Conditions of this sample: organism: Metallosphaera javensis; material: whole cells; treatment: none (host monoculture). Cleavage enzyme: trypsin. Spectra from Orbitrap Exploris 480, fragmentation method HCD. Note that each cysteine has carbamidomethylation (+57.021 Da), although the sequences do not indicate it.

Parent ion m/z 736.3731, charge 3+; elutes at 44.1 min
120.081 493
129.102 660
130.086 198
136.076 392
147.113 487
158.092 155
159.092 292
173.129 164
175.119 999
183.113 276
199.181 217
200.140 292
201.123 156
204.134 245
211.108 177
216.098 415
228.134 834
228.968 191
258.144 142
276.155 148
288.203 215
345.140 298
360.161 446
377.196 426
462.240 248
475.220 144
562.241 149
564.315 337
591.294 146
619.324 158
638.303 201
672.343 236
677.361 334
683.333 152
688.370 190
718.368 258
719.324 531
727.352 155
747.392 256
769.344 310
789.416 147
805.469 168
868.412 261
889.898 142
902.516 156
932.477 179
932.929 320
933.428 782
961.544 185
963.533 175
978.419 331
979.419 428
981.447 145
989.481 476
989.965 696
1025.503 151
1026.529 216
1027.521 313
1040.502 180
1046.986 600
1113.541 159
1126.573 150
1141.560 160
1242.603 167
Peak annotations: y1 +K at 147.113; y5 at 591.294; y7 +GV at 747.392; y10 +GGA at 932.477; y11 +G at 989.481; y1-H2O at 129.102; y1-NH3 at 130.086; y6-H2O at 672.343; y20-H2O++ at 932.929; y20-NH3++ at 933.428; b4-NH3++ at 204.134; int. IGG at 228.134; imm F at 120.081
Leading candidate: KPVVM(ox)AIGGFDSGGGAGVESDIK - low
Observed mass: 2206.097 Da